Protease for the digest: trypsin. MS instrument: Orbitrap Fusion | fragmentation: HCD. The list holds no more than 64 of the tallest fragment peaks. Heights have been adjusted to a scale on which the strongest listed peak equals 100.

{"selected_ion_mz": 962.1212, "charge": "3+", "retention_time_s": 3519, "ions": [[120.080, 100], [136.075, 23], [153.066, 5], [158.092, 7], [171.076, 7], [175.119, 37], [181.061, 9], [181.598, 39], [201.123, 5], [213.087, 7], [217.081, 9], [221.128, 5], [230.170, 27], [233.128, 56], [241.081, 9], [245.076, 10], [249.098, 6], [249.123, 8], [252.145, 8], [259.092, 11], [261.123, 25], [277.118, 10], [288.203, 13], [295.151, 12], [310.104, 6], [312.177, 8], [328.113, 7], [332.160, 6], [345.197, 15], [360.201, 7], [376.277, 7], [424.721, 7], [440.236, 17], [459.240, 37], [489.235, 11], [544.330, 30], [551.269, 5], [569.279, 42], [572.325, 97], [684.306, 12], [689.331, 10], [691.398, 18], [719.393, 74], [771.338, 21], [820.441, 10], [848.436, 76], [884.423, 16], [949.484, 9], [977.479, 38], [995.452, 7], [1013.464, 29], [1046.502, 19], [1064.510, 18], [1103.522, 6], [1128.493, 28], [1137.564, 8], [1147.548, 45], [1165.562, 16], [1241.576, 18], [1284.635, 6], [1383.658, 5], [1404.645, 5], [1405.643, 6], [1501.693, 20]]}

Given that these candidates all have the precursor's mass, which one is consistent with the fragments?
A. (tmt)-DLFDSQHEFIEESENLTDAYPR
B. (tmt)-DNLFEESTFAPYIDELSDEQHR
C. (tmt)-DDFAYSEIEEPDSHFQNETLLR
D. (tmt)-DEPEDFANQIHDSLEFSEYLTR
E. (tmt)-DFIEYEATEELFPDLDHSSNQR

B ((tmt)-DNLFEESTFAPYIDELSDEQHR).

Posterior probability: 0.99
Labelled peaks:
120.080,immonium F
136.075,immonium Y
158.092,y1-NH3
175.119,y1
201.123,int(LS)
217.081,int(ES)
221.128,int(TF-CO)
230.170,whole tag
233.128,int(PY-CO)
241.081,int(EE-H2O)
245.076,int(DE)
249.123,int(TF)
259.092,int(EE)
261.123,int(PY)
277.118,int(FE)
295.151,y2-NH3
312.177,y2
332.160,int(APY)
345.197,b1
440.236,y3
459.240,b2
489.235,int(PYID)
544.330,a3
551.269,y4-H2O
569.279,y4
572.325,b3
684.306,y5
691.398,a4
719.393,b4
771.338,y6
820.441,a5
848.436,b5
884.423,y7
949.484,a6
977.479,b6
995.452,y8-H2O
1013.464,y8
1046.502,b7-H2O
1064.510,b7
1128.493,y9
1137.564,a8
1147.548,b8-H2O
1165.562,b8
1241.576,y10
1383.658,b10
1404.645,y11
1405.643,y11 isotope
1501.693,y12